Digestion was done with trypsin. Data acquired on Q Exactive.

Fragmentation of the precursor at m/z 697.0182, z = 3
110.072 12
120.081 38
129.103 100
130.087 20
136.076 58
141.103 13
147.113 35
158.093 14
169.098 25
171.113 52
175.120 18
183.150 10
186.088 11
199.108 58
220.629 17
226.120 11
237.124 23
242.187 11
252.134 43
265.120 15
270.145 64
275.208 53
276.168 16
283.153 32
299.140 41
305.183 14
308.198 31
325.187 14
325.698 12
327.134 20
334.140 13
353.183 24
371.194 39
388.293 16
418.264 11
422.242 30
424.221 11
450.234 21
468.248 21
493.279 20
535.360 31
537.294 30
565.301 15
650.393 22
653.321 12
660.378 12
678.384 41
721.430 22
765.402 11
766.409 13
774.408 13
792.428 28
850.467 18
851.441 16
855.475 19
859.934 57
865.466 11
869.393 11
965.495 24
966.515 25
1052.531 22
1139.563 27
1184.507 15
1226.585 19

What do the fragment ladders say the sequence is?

From precursor m/z 697.0182 and charge 3+, the neutral mass comes to 2088.033 Da.

y series, C-terminal end first, starting from the mass of water plus a proton (19.018):
y1 147.113: +128.095 = K
y2 275.208: +128.095 = K
y3 388.293: +113.085 = L/I
y4 535.360: +147.067 = F
y5 650.393: +115.033 = D
y6 721.430: +71.037 = A
y7 850.467: +129.037 = E
y8 965.495: +115.028 = D
y9 1052.531: +87.036 = S
y10 1139.563: +87.032 = S
y11 1226.585: +87.022 = S
Last y ion to whole peptide (MH+): 862.46 = a gap of unknown composition

b-ion ladder, read starting at the N-terminus, from a single proton (1.007):
b2 199.108: +198.101 = tentatively P + T, order unknown
b3 270.145: +71.037 = A
b4 371.194: +101.049 = T
b5 468.248: +97.054 = P
b6 565.301: +97.053 = P
b7 678.384: +113.083 = L/I
b8 792.428: +114.044 = N

Between the cleavages of b 792.428 and y 1226.585, by the precursor mass: 71.03 = A

Together the steps give <gap 198.101>ATPPLNASSSDEADFLKK, with each open stretch written as its mass. Mass does not tell L from I, so L stands for either.

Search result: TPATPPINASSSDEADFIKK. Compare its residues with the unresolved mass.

198.101 Da is TP, whose residues add up to 198.100.
Whole peptide: calculated 2088.038 Da, measured 2088.033.

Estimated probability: 85%
Competing matches: PTATPPINASSSDEADFIKK (confidence 15%)
Fragment ions (first sequence):
- Imm-F, 120.081
- y1-H2O, 129.103
- y1-NH3, 130.087
- PA-CO internal, 141.103
- y1, 147.113
- NA-CO internal, 158.093
- PA internal, 169.098
- a2, 171.113
- NA internal, 186.088
- b2, 199.108
- IK internal, 242.187
- b3-H2O, 252.134
- b3, 270.145
- y2, 275.208
- PPI internal, 308.198
- PIN internal, 325.187
- y5(2+), 325.698
- ADF internal, 334.140
- b4-H2O, 353.183
- b4, 371.194
- y3, 388.293
- PPIN internal, 422.242
- b5-H2O, 450.234
- b5, 468.248
- PPINA internal, 493.279
- y4, 535.360
- b6, 565.301
- y5, 650.393
- b7-H2O, 660.378
- b7, 678.384
- y6, 721.430
- b8-H2O, 774.408
- b8, 792.428
- y7, 850.467
- y16(2+), 859.934
- y8, 965.495
- y9, 1052.531
- y10, 1139.563
- y11, 1226.585